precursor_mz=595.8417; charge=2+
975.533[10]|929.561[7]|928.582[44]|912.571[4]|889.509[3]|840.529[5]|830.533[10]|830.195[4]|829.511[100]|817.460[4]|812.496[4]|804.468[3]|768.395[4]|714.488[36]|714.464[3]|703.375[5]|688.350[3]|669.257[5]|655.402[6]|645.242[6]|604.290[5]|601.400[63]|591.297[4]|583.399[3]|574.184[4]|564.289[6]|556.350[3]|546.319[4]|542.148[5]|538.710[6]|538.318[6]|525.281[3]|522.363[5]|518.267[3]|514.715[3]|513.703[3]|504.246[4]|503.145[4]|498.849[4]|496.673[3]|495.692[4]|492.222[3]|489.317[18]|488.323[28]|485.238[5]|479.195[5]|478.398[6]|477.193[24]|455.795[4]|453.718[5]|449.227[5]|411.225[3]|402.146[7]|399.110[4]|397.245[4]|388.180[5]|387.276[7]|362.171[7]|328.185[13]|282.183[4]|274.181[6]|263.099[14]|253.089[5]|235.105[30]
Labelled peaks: 387.276: y3, 488.323: y4, 601.400: y5, 714.488: y6, 829.511: y7, 928.582: y8, 263.099: b2, 362.171: b3, 477.193: b4, 703.375: b6, 583.399: y5-H2O, 812.496: y7-NH3, 455.795: y8-H2O 2+, 235.105: a2, 328.185: internal VDL
Best candidate: DFVDLLTLVR - firm
Modified residues: none
Calculated monoisotopic mass: 1189.6707 Da
Mass error: -1.5 ppm
Share of listed intensity explained: 61%
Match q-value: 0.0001
Stretches of unproven order: D1-F2, L8-R10

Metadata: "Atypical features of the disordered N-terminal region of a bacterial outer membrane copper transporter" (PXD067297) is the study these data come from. Sample origin: Caulobacter vibrioides NA1000. Experimental condition: strain: NA1000; medium: PYE. Proteolysis: trypsin. Run on timsTOF Pro.